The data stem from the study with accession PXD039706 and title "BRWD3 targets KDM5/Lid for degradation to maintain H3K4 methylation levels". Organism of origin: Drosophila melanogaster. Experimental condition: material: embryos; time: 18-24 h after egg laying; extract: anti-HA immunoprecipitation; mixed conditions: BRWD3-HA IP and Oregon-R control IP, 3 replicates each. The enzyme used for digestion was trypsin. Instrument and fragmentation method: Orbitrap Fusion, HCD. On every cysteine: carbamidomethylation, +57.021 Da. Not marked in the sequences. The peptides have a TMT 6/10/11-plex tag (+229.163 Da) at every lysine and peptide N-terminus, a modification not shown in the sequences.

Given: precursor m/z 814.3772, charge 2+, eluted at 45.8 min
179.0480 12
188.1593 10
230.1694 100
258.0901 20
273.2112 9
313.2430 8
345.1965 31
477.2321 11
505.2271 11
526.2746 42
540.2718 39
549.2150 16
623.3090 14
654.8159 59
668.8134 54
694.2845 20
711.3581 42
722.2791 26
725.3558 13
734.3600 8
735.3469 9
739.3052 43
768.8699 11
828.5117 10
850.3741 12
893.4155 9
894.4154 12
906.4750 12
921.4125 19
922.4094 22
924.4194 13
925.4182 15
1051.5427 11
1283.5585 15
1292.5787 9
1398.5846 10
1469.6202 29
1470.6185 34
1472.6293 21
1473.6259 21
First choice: DCGCKPCIC
How sure: very high
Explained intensity: 42% | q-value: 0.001 | Observed mass: 1626.740 Da | Cleavage: one end was not made by the enzyme | Order taken from the database: G3-C4, P6-C7
Interpreted peaks: 179.0480 (y1), 230.1694 (tag ion), 345.1965 (b1), 477.2321 (a2), 505.2271 (b2), 540.2718 (b5^2), 549.2150 (y4), 668.8134 (b7^2), 694.2845 (a4), 722.2791 (b4), 725.3558 (b8^2), 735.3469 (internal CGCK), 906.4750 (y5), 1283.5585 (y8)